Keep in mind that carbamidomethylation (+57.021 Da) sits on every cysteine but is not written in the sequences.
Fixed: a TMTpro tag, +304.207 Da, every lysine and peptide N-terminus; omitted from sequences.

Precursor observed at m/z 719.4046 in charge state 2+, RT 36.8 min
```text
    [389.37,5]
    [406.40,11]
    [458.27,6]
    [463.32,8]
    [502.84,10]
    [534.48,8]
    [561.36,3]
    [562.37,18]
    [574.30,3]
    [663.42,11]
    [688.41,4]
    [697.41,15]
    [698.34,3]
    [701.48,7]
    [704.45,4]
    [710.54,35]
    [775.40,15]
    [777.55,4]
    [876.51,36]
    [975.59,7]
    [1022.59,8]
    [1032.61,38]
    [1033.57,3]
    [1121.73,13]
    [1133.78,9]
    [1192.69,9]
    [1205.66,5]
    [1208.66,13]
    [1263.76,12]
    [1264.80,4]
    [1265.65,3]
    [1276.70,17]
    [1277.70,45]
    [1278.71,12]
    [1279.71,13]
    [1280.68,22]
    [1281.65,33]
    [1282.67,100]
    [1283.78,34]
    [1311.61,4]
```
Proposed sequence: TGVTGGSSAVAAR
ID confidence: confident
Modified residues: only the fixed ones
Calculated monoisotopic mass: 1436.7908 Da
Precursor mass error: +2.7 ppm
Bonds covered: 10 of 12
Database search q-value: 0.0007
Source protein: Regulator of G-protein signaling 9-binding protein (Rgs9bp, Q148R9)
Protein positions: 115-127
Taxon: Mus musculus
Precursor neutral mass: 1436.795 Da
Residues the ladder does not order: S8-A9
Fragment matches: {"406.40": "b1", "463.32": "b2", "534.48": "a3", "562.37": "b3", "574.30": "y6", "663.42": "b4", "701.48": "y8-NH3", "710.54": "prec-H2O^2+", "775.40": "y9", "777.55": "b6", "876.51": "y10", "975.59": "y11", "1022.59": "b9", "1032.61": "y12", "1033.57": "y12 iso1", "1121.73": "b10", "1192.69": "b11", "1263.76": "b12", "1264.80": "b12 iso1"}

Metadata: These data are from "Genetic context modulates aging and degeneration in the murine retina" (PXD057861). The sample analysed here came from Mus musculus. Sample details: material: retina; mixed conditions: nine mouse strains at 4, 12 and 18 months, both sexes, plus pooled carrier channel. Protein digestion was performed with trypsin. Mass spectrometer: Orbitrap Eclipse. Fragmentation method: CID. Fragment tolerance: 0.5 m/z.